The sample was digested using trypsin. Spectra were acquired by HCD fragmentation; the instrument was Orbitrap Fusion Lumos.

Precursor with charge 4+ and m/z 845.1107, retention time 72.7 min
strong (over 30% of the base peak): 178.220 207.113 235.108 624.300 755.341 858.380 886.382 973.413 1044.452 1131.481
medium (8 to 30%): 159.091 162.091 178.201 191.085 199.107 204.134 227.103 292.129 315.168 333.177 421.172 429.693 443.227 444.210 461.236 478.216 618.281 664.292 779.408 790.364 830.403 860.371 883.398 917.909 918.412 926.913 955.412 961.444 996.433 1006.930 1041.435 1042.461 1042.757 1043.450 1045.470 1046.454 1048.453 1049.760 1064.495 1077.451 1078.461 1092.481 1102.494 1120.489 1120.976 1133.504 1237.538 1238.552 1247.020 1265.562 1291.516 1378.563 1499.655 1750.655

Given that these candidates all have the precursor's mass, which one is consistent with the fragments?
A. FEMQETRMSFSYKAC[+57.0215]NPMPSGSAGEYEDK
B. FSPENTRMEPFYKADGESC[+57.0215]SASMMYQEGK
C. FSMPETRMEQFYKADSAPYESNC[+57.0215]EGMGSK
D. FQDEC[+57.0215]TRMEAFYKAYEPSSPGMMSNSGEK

B fits best. b and y ions matched in the spectrum: 3 for A, 16 for B, 4 for C and 3 for D.

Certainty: 99%
Fragment annotation: 204.13 (y2), 333.18 (y3), 461.24 (y4), 624.30 (y5), 755.34 (y6), 886.38 (y7), 973.41 (y8), 1044.45 (y9), 1131.48 (y10), 1291.52 (y11), 1750.66 (y16), 1048.45 (y27^3+), 1077.45 (y28^3+), 235.11 (b2), 1092.48 (b9), 1499.66 (b12), 315.17 (y3-H2O), 443.23 (y4-H2O), 444.21 (y4-NH3), 955.41 (y8-H2O), 926.91 (b16-H2O^2+), 207.11 (a2), 199.11 (int PE-CO), 227.10 (int PE), 292.13 (int YQ), 421.17 (int YQE)